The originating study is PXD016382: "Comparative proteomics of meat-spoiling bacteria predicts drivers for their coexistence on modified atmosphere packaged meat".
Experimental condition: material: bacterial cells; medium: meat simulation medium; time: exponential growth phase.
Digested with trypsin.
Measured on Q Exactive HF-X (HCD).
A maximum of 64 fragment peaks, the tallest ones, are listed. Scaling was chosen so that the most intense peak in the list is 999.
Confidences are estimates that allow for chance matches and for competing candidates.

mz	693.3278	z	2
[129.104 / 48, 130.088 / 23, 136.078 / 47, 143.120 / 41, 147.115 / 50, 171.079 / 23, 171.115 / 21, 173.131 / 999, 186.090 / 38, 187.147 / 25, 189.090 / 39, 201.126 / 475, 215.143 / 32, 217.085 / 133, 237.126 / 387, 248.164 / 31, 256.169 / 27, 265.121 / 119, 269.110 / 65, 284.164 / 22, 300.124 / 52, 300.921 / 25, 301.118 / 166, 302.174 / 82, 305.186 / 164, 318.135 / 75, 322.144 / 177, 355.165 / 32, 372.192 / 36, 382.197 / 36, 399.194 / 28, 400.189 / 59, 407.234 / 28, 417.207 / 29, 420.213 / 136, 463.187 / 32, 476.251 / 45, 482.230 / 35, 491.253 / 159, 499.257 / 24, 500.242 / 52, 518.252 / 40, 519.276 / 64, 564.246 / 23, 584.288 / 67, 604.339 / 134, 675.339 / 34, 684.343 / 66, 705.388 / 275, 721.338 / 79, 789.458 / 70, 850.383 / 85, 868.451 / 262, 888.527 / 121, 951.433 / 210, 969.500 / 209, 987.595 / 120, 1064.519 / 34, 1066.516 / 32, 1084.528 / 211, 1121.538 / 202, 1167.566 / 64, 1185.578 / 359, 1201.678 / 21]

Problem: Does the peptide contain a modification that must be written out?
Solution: No, there is none to report.

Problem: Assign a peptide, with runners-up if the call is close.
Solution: {"TYGLTESDVMNR": "90%"}

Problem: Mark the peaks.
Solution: y4 = 519.28; y6 = 721.34; y7 = 850.38; y8 = 951.43; y9 = 1064.52; y10 = 1121.54; b2 = 265.12; b3 = 322.14; a2 = 237.13; internal TES-H2O = 300.12; internal TES = 318.14; imm Y = 136.08

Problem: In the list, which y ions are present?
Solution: y4, y6, y7, y8, y9 and y10.

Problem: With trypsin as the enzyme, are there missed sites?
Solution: Missed sites: 0.